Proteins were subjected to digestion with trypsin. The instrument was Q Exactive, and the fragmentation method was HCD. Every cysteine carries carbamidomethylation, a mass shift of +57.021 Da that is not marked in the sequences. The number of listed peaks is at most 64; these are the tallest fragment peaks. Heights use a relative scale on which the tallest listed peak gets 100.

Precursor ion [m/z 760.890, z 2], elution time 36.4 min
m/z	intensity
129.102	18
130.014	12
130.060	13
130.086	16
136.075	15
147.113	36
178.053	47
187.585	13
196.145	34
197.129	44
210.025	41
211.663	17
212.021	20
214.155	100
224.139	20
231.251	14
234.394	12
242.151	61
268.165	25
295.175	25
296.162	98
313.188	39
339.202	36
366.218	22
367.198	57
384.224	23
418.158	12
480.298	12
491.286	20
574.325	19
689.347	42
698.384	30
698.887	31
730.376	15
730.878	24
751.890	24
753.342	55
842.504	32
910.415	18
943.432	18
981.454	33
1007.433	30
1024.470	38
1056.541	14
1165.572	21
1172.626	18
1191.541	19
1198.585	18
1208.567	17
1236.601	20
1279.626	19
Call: QLAALNR(cit)DM(ox)GSSIK
Match probability: 0.90
Also possible: none in contention
Elemental formula: C62H109N19O23S; Matched intensity: 52%; Bonds covered: 8 of 13; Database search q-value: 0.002; Measured neutral mass: 1519.765 Da
Assigned peaks:
129.102,y1-H2O
130.086,y1-NH3
147.113,y1
214.155,a2
224.139,b2-H2O
242.151,b2
295.175,b3-H2O
296.162,b3-NH3
313.188,b3
366.218,b4-H2O
367.198,b4-NH3
384.224,b4
491.286,y5
689.347,y7-CH4SO
751.890,p-H2O^2
753.342,y7
910.415,y8
1007.433,y9-NH3
1024.470,y9
1279.626,y12